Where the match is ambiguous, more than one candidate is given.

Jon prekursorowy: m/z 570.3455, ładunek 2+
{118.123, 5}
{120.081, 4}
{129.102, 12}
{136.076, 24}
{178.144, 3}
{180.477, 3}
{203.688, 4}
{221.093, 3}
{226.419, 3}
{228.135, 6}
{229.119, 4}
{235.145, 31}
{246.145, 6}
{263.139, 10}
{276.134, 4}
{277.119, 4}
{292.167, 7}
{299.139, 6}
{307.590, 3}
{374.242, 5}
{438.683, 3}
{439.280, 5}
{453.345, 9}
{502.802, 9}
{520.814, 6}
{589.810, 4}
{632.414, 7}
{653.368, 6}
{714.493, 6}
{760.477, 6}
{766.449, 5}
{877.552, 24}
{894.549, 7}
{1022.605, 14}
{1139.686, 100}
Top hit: YVYKVLKQV - 99%
PTMs: none; Precursor mass error: +1.2 ppm; Intensity explained: 75%; Neutral mass: 1138.676 Da; Order not shown by the fragments: Y1-V2, K4-V5
Explained peaks: 1139.69 -> precursor, 235.15 -> a2, 877.55 -> y7, 136.08 -> immonium Y, 1022.61 -> b8, 263.14 -> b2, 502.80 -> b8-H2O(2+), 894.55 -> b7, 292.17 -> int YK, 228.14 -> y2-H2O, 653.37 -> b5, 246.15 -> y2, 714.49 -> y6, 439.28 -> y7(2+), 766.45 -> b6, 374.24 -> y3, 229.12 -> y2-NH3

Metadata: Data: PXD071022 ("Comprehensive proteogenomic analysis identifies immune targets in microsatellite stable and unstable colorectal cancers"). Taxonomy: Homo sapiens. Experimental condition: material: primary tumor tissue (colon); clinical group: colorectal adenocarcinoma; extract: HLA class I peptides (W6/32 immunoprecipitation). No digest: the peptides were measured without adding a protease. Recorded on Orbitrap Ascend.